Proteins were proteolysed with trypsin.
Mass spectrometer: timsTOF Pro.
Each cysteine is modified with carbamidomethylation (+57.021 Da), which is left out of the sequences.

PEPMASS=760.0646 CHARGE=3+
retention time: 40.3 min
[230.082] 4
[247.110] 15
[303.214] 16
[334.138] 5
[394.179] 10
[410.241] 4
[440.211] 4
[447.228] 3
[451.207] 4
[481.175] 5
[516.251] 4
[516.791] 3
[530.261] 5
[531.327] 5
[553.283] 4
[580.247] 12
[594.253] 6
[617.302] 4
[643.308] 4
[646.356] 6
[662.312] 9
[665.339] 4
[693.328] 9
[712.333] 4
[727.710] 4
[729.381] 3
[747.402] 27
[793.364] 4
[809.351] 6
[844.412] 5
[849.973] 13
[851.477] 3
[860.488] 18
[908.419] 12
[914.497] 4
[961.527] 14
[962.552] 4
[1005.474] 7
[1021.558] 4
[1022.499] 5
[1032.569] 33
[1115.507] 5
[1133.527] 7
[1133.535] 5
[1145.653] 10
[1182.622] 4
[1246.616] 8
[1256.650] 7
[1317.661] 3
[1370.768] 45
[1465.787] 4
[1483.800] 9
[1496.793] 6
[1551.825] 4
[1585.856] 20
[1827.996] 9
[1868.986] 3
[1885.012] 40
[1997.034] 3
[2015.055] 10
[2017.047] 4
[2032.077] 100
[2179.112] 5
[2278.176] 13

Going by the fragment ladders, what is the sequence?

A precursor at m/z 760.0646 with charge 3+ means a neutral mass of 2277.172 Da.

y series, C-terminal residue first, counted from water plus a proton (19.018):
y2 303.214: +284.196 = possibly K + R
y4 531.327: +228.113 = possibly D + L/I, or E + V, or M + P
y5 646.356: +115.029 = D
y6 747.402: +101.046 = T
y7 860.488: +113.086 = L/I
y8 961.527: +101.039 = T
y9 1032.569: +71.042 = A
y10 1145.653: +113.084 = L/I
y12 1370.768: +225.115 = possibly P + Q
y14 1585.856: +215.088 = possibly N + T, or Q + S
y16 1827.996: +242.140 = possibly E + L/I, or K + N
y17 1885.012: +57.016 = G
y18 2032.077: +147.065 = F
y19 2179.112: +147.035 = M(+15.99)
Step from the final y ion to the whole peptide (MH+): 99.07 = V

Start at 1.007 (a proton) and follow the b series from the N-terminus:
b2 247.110: +246.103 = possibly M(+15.99) + V
b3 394.179: +147.069 = F
b4 451.207: +57.028 = G
b5 580.247: +129.040 = E
b6 693.328: +113.081 = L/I
b8 908.419: +215.091 = possibly N + T, or Q + S
b9 1005.474: +97.055 = P
b10 1133.527: +128.053 = Q
b11 1246.616: +113.089 = L/I
b12 1317.661: +71.045 = A

That gives VM(+15.99)FGEL[gap 215.091]PQLATLTD[gap 228.113][gap 284.196]; these steps do not settle the rest. L stands for leucine or isoleucine, which have the same mass.

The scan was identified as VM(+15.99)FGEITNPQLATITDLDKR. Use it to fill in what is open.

TN accounts for the 215.091 gap (calc. 215.091).
LD accounts for the 228.113 gap (calc. 228.111).
KR accounts for the 284.196 gap (calc. 284.196).
Its calculated mass is 2277.167 Da, and the precursor gives 2277.172.

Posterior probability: 0.99
Interpreted peaks:
  247.11 b2
  303.21 y2
  334.14 internal FGE
  394.18 b3
  410.24 internal PQLA
  447.23 internal FGEI
  451.21 b4
  481.18 internal M(+15.99)FGE
  516.79 y9 2+
  531.33 y4
  580.25 b5
  646.36 y5
  665.34 a6
  693.33 b6
  729.38 y6-H2O
  747.40 y6
  849.97 y15 2+
  860.49 y7
  908.42 b8
  914.50 y16 2+
  961.53 y8
  1005.47 b9
  1032.57 y9
  1115.51 b10-H2O
  1133.53 b10
  1145.65 y10
  1182.62 b11-CH4SO
  1246.62 b11
  1317.66 b12
  1370.77 y12
  1585.86 y14
  1828.00 y16
  1885.01 y17
  2015.06 y18-NH3
  2032.08 y18
  2179.11 y19
  2278.18 precursor